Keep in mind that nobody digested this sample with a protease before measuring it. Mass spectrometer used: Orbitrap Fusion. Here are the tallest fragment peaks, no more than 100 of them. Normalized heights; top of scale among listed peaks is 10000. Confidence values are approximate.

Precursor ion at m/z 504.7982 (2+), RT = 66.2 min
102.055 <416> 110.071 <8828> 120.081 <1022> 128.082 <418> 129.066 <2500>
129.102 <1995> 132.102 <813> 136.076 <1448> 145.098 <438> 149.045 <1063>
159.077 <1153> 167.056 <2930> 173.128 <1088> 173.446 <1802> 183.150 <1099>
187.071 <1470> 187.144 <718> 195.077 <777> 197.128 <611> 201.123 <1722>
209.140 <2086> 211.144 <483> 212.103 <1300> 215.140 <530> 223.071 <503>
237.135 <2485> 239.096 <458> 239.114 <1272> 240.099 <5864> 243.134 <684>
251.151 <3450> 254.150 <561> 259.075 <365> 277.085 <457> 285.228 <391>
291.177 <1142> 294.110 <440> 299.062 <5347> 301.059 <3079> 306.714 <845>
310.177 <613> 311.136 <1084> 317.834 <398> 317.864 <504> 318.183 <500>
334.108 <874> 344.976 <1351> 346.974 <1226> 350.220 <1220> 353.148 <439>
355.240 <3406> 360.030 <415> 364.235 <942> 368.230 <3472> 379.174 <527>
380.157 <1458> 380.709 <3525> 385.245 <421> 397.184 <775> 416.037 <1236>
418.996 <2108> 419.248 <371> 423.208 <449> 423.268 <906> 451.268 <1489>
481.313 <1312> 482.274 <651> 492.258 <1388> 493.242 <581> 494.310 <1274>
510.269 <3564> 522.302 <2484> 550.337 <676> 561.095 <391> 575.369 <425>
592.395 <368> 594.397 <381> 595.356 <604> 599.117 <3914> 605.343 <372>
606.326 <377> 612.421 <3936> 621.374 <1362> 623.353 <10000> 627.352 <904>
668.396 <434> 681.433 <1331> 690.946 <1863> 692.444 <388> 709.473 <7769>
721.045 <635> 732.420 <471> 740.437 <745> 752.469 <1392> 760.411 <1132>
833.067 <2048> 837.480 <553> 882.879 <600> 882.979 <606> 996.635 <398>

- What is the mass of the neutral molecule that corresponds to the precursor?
  With 1.00728 as the proton mass, (m/z − 1.00728) × 2 = 1007.582 Da.

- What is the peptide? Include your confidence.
  QQASILHVL [confident, 99%]

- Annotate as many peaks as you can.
  imm H = 110.071, y1 = 132.102, b2-H2O = 239.114, b2-NH3 = 240.099, b3-NH3 = 311.136, y3-H2O = 350.220, ILH internal = 364.235, y3 = 368.230, b7-H2O 2+ = 380.709, ASIL internal = 385.245, b4-H2O = 397.184, SILH internal = 451.268, y4 = 481.313, b5-H2O = 510.269, y5 = 594.397, b6-H2O = 623.353, y6 = 681.433, y7 = 752.469, b7-H2O = 760.411

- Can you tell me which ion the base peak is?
  What appears at m/z 623.353 is b6-H2O, namely the first 6 residues (QQASIL), charge 1+ after loss of water.

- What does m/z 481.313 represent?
  m/z 481.313: y4, the last 4 residues (LHVL), charge 1+.

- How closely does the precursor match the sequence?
  The m/z should be 504.7955 in theory, so the error is +5.4 ppm.

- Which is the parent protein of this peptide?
  Transcription elongation factor, mitochondrial (TEFM, Q96QE5), residues 69 to 77.